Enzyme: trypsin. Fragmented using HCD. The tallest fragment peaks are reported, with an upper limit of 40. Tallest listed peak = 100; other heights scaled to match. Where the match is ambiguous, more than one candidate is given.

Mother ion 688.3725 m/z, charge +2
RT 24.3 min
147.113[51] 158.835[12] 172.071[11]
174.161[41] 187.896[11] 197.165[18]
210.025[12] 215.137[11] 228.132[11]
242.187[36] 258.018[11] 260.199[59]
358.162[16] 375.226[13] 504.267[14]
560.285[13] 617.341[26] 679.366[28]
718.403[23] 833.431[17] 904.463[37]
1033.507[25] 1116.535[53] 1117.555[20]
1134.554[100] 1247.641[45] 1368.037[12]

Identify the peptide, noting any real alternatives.
KLTEADTLEDLK [very strong, 99%]

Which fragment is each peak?
y1 (147.113), y2 (260.199), y3 (375.226), y4 (504.267), y6 (718.403), y7 (833.431), y8 (904.463), y9 (1033.507), y10 (1134.554), y11 (1247.641), b2 (242.187), b10 (1116.535), prec-H2O^2 (679.366), LED internal (358.162)

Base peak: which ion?
The peak at m/z 1134.554 is assigned to y10, which represents the last 10 residues (TEADTLEDLK), charge 1+.

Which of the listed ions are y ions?
y1, y2, y3, y4, y6, y7, y8, y9, y10 and y11.

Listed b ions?
b2 and b10.